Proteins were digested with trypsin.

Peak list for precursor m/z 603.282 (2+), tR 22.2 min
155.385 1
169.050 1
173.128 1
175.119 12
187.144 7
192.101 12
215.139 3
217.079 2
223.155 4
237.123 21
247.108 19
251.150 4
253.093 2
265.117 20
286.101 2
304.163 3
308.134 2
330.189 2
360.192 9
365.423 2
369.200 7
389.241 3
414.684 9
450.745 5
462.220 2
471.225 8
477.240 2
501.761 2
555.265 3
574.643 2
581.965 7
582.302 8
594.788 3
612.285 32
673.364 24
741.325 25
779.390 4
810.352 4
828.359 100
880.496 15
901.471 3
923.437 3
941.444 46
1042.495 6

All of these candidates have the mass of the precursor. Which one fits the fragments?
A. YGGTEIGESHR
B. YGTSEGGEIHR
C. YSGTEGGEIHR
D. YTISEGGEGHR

D, peptide YTISEGGEGHR. Matched b and y ions per candidate: 2 for A, 2 for B, 2 for C and 11 for D.

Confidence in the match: 99%
What each peak is: y1 (175.12), y3 (369.20), y5 (555.27), y6 (612.29), y7 (741.33), y8 (828.36), y8++ (414.68), y9 (941.44), y9++ (471.23), y10 (1042.50), b2 (265.12), y8-H2O (810.35), y9-H2O (923.44), y9-H2O++ (462.22), b2-H2O (247.11), b3-H2O (360.19), a2 (237.12), internal TI-CO (187.14), internal TI (215.14)